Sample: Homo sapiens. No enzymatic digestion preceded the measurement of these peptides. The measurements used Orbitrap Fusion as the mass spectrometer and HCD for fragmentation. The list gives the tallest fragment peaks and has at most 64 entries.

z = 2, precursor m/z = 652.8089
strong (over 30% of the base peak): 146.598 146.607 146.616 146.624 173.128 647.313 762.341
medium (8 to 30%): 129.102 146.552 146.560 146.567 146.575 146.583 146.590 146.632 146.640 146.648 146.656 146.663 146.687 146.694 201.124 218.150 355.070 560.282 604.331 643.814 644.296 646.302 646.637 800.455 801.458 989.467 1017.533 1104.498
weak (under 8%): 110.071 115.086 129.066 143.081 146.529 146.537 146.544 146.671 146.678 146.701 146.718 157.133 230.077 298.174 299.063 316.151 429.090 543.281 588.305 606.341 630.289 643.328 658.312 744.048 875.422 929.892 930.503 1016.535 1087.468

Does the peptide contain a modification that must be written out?
No modifications to list.

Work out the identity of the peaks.
560.28: y5
647.31: y6 +S
762.34: y7 +D
875.42: y8 +L
989.47: y9 +N
1104.50: y10 +D
201.12: b2 +SL
316.15: b3 +D
543.28: b5 +NL
658.31: b6 +D
630.29: y6-NH3
1087.47: y10-NH3
173.13: a2
643.81: precursor-H2O 2+
644.30: precursor-NH3 2+

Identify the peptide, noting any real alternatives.
SLDNLDSPRSNS (confidence 99%)

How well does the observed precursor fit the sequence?
Taking 652.8075 as the calculated m/z, the error equals +2.2 ppm.

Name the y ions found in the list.
y5, y6, y7, y8, y9 and y10.

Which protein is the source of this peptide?
LIM domain only protein 7 (LMO7, Q8WWI1), residues 1510 to 1521.

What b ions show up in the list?
b2, b3, b5 and b6.